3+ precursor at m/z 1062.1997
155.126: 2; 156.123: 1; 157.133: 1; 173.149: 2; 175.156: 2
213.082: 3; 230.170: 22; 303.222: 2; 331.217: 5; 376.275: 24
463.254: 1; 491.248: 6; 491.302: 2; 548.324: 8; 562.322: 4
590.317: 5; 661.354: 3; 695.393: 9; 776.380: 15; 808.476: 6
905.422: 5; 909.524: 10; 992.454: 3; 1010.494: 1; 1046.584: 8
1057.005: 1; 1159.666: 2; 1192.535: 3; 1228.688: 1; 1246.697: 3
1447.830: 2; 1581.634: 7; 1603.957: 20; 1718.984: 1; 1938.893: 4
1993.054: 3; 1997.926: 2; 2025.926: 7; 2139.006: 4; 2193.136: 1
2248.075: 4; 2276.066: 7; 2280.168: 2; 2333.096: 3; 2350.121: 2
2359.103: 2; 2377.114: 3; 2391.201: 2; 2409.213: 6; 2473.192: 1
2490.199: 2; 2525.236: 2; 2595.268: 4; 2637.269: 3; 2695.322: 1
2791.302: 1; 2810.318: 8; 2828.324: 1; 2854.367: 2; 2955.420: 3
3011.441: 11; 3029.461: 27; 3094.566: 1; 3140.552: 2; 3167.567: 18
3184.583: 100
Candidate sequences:
- [+229.1629]-TC[+57.0215]VADESAENC[+57.0215]DK[+229.1629]SLHTLFGDK[+229.1629] (very strong, 99%)
Molecular formula: C126[13C]12H221N32[15N]3O46S2
Cleavages seen: 19 of 21
Species: Homo sapiens
Precursor neutral mass: 3183.577 Da
Order not fixed by the main ion series: A8-E9, N10-C11
Assigned peaks: 230.170 whole tag | 303.222 a1 | 331.217 b1 | 376.275 y1 | 463.254 a2 | 491.248 b2 | 491.302 y2 | 548.324 y3 | 562.322 a3 | 590.317 b3 | 661.354 b4 | 695.393 y4 | 776.380 b5 | 808.476 y5 | 905.422 b6 | 909.524 y6 | 992.454 b7 | 1046.584 y7 | 1159.666 y8 | 1192.535 b9 | 1228.688 y9-H2O | 1246.697 y9 | 1581.634 b12 | 1603.957 y10 | 1718.984 y11 | 1938.893 b13 | 1993.054 y13 | 1997.926 a14 | 2025.926 b14 | 2139.006 b15 | 2193.136 y15 | 2248.075 a16 | 2276.066 b16 | 2280.168 y16 | 2359.103 b17-H2O | 2377.114 b17 | 2391.201 y17-H2O | 2409.213 y17 | 2473.192 b18-NH3 | 2490.199 b18 | 2595.268 y19 | 2637.269 b19 | 2791.302 b21-H2O | 2854.367 y21 | 3184.583 prec

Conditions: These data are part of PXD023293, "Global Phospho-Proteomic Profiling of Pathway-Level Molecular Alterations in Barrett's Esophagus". Source organism: Homo sapiens. Sample conditions: material: esophageal biopsy; multiplexed: Barrett's esophagus, paired adjacent normal and non-Barrett's control biopsies. Proteolysis: trypsin. Spectrometer: Q Exactive HF-X. Multiply charged fragments may be listed at their singly charged m/z, since the data were charge-deconvoluted.